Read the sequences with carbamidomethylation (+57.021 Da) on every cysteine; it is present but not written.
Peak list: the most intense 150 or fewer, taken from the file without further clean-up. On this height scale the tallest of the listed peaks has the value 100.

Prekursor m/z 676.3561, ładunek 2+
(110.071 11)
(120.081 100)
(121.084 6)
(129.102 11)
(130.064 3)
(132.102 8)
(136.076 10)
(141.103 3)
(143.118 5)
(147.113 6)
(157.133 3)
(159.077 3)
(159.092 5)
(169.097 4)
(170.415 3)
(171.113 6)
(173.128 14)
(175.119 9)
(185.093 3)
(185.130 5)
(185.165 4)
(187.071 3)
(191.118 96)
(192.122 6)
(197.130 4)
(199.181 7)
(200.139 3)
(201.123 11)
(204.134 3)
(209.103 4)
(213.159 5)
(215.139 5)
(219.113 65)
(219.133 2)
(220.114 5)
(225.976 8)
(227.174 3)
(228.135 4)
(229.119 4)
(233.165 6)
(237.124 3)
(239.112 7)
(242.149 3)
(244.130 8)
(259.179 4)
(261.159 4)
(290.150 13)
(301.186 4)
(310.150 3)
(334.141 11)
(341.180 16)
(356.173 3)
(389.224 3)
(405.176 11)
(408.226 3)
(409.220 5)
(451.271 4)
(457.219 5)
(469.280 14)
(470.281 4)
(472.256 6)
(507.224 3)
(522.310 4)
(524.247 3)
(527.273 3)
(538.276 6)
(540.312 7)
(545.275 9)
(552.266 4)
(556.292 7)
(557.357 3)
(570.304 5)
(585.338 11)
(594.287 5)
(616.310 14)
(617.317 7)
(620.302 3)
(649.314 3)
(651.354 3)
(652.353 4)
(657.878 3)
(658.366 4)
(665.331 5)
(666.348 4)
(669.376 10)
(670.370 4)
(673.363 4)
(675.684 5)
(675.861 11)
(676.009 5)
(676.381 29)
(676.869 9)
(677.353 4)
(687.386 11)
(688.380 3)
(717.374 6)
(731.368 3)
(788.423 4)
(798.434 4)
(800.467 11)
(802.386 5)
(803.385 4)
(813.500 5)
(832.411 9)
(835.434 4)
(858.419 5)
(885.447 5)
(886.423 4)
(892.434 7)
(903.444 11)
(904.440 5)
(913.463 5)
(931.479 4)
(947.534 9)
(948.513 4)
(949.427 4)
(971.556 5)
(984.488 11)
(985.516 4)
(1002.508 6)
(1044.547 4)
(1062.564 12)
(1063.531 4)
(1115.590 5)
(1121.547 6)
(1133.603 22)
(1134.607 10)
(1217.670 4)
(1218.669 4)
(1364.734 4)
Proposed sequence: AFADFLFAHTVL (confidence 99%)
Elemental formula: C67H94N14O16 | Monoisotopic mass: 1350.6972 Da | Explained intensity: 53% | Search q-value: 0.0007 | Protein match: Dolichyl-diphosphooligosaccharide--protein glycosyltransferase subunit DAD1 (dad1, A0A2U9BKX5) | Location: 93-104 | Cleavage: one end was not made by the enzyme | Residues the ladder does not order: A1-F2, H9-T10
Peak labels: 110.071 [immonium H] | 120.081 [immonium F] | 121.084 [immonium F iso1] | 132.102 [y1] | 159.077 [internal AD-CO] | 173.128 [internal TV-CO] | 187.071 [internal AD] | 191.118 [a2] | 192.122 [a2 iso1] | 201.123 [internal TV] | 209.103 [internal AH] | 213.159 [y2-H2O] | 219.113 [b2] | 220.114 [b2 iso1] | 233.165 [internal FL-CO] | 239.112 [internal HT] | 261.159 [internal FL] | 290.150 [b3] | 310.150 [internal AHT] | 334.141 [internal FAD] | 356.173 [internal FAH] | 405.176 [b4] | 408.226 [internal FLF] | 409.220 [internal AHTV] | 451.271 [y4-H2O] | 457.219 [internal FAHT] | 469.280 [y4] | 470.281 [y4 iso1] | 522.310 [y5-H2O] | 540.312 [y5] | 552.266 [b10-H2O^2+] | 665.331 [b6] | 669.376 [y6-H2O] | 687.386 [y6] | 800.467 [y7] | 947.534 [y8] | 1044.547 [y9-H2O] | 1062.564 [y9] | 1115.590 [y10-H2O] | 1121.547 [b10] | 1133.603 [y10] | 1134.607 [y10 iso1]

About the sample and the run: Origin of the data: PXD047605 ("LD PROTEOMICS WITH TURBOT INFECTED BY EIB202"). The material is from Scophthalmus maximus. Experimental condition: material: liver lipid droplets; time: 48 hours post-injection; treatment: PBS injection (control). Protease: trypsin. Spectra were acquired by HCD fragmentation; the instrument was Q Exactive HF.